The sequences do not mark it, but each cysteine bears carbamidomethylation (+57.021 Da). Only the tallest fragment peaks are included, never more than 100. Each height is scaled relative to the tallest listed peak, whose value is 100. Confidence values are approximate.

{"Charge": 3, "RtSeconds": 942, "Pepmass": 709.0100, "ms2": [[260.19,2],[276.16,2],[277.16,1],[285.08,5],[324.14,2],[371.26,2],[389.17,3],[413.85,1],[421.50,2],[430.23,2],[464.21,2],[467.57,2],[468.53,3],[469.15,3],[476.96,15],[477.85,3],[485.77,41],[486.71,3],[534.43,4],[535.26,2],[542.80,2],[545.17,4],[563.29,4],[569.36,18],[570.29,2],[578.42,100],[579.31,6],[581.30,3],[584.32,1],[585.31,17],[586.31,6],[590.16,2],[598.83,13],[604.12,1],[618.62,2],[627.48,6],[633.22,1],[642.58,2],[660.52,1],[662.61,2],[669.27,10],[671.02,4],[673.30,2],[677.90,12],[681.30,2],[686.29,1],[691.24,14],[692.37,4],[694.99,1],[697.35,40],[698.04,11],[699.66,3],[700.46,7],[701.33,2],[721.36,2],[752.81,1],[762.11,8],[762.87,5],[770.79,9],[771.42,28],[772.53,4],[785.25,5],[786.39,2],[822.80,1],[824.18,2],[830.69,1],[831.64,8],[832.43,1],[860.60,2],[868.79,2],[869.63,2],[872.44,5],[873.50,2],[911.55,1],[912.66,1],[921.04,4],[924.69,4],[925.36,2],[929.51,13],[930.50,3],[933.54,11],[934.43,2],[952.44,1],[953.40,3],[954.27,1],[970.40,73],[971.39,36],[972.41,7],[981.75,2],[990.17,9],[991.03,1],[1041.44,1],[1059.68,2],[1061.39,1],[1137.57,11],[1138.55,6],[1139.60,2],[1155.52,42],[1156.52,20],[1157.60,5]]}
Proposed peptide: GARPSDSNGQPEGTGEPVELK [0.99]
Theoretical neutral mass: 2124.0083 Da; Mass error: -0.1 ppm; Matched intensity: 75%; Bond coverage: 11 of 20; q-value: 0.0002; Organism: Rattus norvegicus
Annotated peaks:
- b3, 285.08
- y3, 389.17
- b5, 469.15
- b10-H2O^2+, 476.96
- b10^2+, 485.77
- b11^2+, 534.43
- y11-H2O^2+, 569.36
- y11^2+, 578.42
- y5, 585.31
- y5 iso1, 586.31
- b12^2+, 598.83
- b13^2+, 627.48
- b14-NH3^2+ or b14-H2O^2+, 669.27
- y13^2+, 671.02
- b14^2+, 677.90
- b15-H2O^2+ or y6-NH3, 697.35
- b16^2+, 770.79
- y7, 771.42
- y7 iso1, 772.53
- b8, 785.25
- b8 iso1, 786.39
- b18^2+, 868.79
- y18^2+, 921.04
- y9, 929.51
- y9 iso1, 930.50
- b19^2+, 933.54
- b10-NH3, 953.40
- b10-NH3 iso1, 954.27
- b10, 970.40
- b10 iso1, 971.39
- b20^2+ or y19-H2O^2+, 990.17
- y11-H2O, 1137.57
- y11, 1155.52
- y11 iso1, 1156.52

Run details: Source species: Rattus norvegicus. The study tests whether topical eye drops of DHED, a retina-targeted prodrug of 17β-estradiol, protect visual function and the retinal proteome after optic nerve crush in ovariectomized middle-aged female Brown Norway rats. Retinas from crushed and contralateral eyes of sham-operated rats, crushed eyes of ovariectomized rats given DHED or vehicle, and retinas of young intact females as a reference were analysed by label-free shotgun proteomics. Retina proteins trypsin-digested, C18 cleanup; nanoLC (bioZen Peptide XB-C18, 15 cm, 100 min gradient) on LTQ Orbitrap Velos Pro, data-dependent acquisition, Orbitrap MS1 at 60,000, ion-trap CID MS/MS; label-free spectral counting. The sample: strain: Brown Norway; material: retina. Digested with trypsin. The mass spectrometer was LTQ Orbitrap Velos. The fragment scans are low resolution (about ±0.5 m/z).